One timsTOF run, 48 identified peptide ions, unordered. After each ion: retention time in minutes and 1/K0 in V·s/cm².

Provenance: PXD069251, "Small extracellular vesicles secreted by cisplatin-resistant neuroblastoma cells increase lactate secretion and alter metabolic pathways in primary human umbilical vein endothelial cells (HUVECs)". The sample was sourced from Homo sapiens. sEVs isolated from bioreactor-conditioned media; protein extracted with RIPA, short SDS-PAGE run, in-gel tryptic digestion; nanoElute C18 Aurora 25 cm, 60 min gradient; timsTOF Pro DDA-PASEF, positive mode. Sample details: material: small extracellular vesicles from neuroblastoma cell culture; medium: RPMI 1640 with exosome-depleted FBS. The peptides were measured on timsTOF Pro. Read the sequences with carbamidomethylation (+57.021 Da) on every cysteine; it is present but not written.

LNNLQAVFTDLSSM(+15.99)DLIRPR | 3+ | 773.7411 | 49.9 min | 1.022
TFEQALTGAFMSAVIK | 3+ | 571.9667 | 55.2 min | 0.876
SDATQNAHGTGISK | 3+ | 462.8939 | 7.9 min | 0.781
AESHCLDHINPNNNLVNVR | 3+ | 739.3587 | 22.9 min | 0.909
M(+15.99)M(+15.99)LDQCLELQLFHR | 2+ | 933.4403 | 39.1 min | 1.173
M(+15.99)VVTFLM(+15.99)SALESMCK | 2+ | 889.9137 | 51.9 min | 1.115
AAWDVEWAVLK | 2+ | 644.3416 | 46.8 min | 0.942
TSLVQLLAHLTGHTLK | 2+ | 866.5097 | 48.6 min | 1.199
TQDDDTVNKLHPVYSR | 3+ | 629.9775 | 16.8 min | 0.897
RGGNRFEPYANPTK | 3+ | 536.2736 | 11.8 min | 0.853
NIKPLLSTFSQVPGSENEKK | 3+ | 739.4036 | 30.2 min | 1.026
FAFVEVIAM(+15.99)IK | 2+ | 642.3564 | 51.4 min | 0.966
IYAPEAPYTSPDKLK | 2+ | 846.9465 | 25.3 min | 1.101
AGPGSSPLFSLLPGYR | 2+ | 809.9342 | 50.7 min | 1.041
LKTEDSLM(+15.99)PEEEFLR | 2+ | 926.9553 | 32.6 min | 1.125
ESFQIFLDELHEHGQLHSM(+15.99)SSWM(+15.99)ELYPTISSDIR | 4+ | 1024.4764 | 49.1 min | 0.994
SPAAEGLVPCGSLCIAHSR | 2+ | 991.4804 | 30.3 min | 1.283
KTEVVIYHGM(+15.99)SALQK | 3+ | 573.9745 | 15.7 min | 0.887
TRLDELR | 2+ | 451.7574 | 13.1 min | 0.820
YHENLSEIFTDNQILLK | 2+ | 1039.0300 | 44.4 min | 1.200
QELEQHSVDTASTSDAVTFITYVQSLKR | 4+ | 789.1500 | 44.3 min | 0.998
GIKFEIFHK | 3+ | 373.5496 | 25.0 min | 0.713
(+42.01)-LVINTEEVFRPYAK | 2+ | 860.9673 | 44.9 min | 1.136
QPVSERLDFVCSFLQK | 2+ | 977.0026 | 42.6 min | 1.192
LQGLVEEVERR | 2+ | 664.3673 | 23.1 min | 0.980
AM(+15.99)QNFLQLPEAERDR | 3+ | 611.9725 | 29.3 min | 0.886
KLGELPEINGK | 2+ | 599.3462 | 22.7 min | 0.913
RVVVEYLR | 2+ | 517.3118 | 18.8 min | 0.876
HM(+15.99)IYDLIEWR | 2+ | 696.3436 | 38.4 min | 0.985
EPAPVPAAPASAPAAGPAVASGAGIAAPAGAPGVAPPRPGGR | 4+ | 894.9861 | 34.5 min | 1.172
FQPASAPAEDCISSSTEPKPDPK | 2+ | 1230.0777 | 22.0 min | 1.284
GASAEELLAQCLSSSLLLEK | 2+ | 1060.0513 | 55.9 min | 1.221
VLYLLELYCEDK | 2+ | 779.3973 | 49.8 min | 1.060
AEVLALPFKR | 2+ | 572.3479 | 31.0 min | 0.912
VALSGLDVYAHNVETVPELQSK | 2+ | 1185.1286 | 40.5 min | 1.361
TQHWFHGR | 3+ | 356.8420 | 9.9 min | 0.689
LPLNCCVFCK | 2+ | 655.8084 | 30.7 min | 0.949
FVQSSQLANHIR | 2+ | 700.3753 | 18.2 min | 1.040
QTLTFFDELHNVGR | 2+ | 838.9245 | 39.8 min | 1.098
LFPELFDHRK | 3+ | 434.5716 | 28.4 min | 0.723
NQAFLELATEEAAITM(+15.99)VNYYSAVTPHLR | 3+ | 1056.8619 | 54.9 min | 1.241
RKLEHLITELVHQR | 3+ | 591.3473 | 23.8 min | 0.876
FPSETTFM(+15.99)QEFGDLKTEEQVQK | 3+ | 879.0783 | 38.5 min | 1.056
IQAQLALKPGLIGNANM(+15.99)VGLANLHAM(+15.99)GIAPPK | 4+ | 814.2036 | 41.0 min | 1.063
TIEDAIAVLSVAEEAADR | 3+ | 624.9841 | 53.8 min | 0.816
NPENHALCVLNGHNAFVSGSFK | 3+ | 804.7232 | 31.6 min | 1.030
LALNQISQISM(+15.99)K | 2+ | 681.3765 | 30.8 min | 0.977
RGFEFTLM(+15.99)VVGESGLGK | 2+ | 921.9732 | 41.6 min | 1.123